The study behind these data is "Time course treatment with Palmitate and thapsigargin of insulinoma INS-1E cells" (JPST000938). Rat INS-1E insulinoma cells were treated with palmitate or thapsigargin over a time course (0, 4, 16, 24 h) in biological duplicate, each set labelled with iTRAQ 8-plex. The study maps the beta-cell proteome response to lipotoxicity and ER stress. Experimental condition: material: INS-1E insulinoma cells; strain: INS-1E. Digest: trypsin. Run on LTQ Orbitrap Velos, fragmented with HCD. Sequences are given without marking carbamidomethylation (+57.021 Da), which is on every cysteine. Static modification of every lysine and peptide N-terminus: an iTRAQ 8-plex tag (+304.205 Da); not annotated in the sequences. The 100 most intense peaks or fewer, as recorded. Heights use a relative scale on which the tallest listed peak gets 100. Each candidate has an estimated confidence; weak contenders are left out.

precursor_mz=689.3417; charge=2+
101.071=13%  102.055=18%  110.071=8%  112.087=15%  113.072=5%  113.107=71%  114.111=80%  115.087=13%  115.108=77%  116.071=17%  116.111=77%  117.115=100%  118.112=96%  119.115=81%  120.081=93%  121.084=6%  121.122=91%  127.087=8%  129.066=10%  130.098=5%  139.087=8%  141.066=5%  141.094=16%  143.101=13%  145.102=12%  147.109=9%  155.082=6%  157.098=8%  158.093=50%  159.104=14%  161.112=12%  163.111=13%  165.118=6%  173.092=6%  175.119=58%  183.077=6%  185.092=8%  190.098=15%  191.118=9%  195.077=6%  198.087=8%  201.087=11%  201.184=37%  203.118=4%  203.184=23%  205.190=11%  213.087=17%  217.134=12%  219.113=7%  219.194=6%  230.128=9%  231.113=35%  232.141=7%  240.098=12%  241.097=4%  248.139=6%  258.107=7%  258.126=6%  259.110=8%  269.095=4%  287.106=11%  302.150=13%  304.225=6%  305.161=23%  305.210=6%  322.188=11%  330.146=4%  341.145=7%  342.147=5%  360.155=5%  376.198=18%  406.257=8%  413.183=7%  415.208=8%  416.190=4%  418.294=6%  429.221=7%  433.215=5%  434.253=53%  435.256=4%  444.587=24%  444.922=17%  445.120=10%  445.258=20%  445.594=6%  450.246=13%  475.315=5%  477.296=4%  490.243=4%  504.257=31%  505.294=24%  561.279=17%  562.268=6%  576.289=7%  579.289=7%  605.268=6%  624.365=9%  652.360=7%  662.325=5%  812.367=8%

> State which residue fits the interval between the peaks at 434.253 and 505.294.
The gap is 71.041, which matches alanine (A), residue mass 71.037.

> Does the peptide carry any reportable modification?
Yes, modified as follows: oxidation on M4.

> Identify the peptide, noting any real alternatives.
EAFM(ox)EQFR (confidence 99%)

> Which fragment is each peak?
175.119 y1, 322.188 y2, 450.246 y3, 579.289 y4, 434.253 b1, 505.294 b2, 652.360 b3, 158.093 y1-NH3, 305.161 y2-NH3, 433.215 y3-NH3, 561.279 y4-H2O, 562.268 y4-NH3, 662.325 y5-CH4SO, 406.257 a1, 477.296 a2, 624.365 a3, 101.071 imm Q, 102.055 imm E, 112.087 imm R-NH3, 305.210 cleaved tag, 113.107 reporter, 114.111 reporter, 115.108 reporter, 116.111 reporter, 117.115 reporter, 118.112 reporter, 119.115 reporter, 121.122 reporter, 435.256 b1 isotope